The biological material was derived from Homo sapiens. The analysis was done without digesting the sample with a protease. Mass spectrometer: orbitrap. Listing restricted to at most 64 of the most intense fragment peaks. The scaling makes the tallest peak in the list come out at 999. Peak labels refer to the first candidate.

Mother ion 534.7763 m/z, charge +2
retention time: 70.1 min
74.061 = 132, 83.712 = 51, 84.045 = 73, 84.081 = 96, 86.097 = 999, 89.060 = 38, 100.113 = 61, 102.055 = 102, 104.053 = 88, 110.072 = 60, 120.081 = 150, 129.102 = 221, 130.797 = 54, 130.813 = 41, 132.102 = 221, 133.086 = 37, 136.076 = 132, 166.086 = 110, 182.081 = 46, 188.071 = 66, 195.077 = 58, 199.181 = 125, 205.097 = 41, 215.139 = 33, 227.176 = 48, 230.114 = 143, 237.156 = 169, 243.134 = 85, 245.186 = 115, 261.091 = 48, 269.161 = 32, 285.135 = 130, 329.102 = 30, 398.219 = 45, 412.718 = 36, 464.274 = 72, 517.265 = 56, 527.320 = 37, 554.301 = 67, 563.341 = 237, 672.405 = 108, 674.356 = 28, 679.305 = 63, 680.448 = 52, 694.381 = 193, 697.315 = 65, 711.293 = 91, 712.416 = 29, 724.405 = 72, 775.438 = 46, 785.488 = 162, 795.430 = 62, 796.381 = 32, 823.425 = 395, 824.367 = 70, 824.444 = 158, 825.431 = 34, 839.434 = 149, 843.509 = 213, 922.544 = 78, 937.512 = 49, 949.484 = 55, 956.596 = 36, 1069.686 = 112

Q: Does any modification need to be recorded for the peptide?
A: Yes. Modification entry: oxidation on M8.

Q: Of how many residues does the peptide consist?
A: The peptide is 9 residues long.

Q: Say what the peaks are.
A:
166.086: y1
554.301: y4
724.405: y6
839.434: y7
230.114: b2
775.438: y7-CH4SO
949.484: y8-H2O
74.061: a1
84.045: Q-NH3 immonium
84.081: K-NH3 immonium
86.097: L/I immonium
104.053: M immonium
120.081: F immonium

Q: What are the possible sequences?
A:
1. TQDGIKLM[Oxidation]F (confidence 0.90)

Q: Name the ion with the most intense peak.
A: The ion observed at m/z 86.097 is L/I immonium. It represents the immonium ion of leucine or isoleucine.